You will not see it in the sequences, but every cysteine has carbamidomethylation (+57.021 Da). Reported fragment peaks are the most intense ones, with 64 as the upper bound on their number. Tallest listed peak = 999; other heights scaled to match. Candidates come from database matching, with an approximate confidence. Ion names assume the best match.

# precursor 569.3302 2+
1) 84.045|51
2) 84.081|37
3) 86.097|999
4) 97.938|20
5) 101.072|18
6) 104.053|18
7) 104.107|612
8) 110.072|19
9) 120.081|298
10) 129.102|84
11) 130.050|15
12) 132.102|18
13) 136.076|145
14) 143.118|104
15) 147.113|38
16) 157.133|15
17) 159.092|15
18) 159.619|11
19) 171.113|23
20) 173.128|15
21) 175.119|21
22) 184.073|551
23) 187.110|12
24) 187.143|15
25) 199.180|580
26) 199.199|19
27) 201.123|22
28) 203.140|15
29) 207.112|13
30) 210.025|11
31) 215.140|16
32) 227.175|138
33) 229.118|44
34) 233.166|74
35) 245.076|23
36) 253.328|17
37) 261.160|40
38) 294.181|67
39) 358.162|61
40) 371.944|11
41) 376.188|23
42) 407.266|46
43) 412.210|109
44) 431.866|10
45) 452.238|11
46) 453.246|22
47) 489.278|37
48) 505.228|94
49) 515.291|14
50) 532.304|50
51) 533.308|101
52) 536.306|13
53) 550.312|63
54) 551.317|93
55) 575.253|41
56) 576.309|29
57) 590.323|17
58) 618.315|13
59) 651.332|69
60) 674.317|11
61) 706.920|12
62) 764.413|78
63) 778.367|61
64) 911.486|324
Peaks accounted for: 147.113: y(1) +K, 294.181: y(2) +F, 407.266: y(3) +I, 536.306: y(4) +E, 651.332: y(5) +D, 764.413: y(6) +L, 911.486: y(7) +F, 227.175: b(2) +LI, 129.102: y(1)-H2O, 199.180: a(2), 201.123: LD-CO internal, 229.118: LD internal, 233.166: IF-CO internal, 245.076: DE internal, 261.160: IF internal, 358.162: LDE internal, 376.188: FLD internal, 505.228: FLDE internal, 84.045: E-H2O immonium, 84.081: K-NH3 immonium, 86.097: L/I immonium, 120.081: F immonium
Plausible peptides:
* LIFLDEIFK (confident, 99%)
Calculated mass: 1136.6481 Da; Backbone bonds with an ion: 7 of 8; Protein: RING-type E3 ubiquitin transferase (NEMVEDRAFT_v1g226911, A7S739); Taxon: Nematostella vectensis; Measured neutral mass: 1136.646 Da; Residues the ladder does not order: none

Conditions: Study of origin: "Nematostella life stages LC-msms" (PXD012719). Derived from Nematostella vectensis. Digest: trypsin. Recorded on Q Exactive. Fragment peaks have been charge-reduced to 1+ wherever their charge could be determined.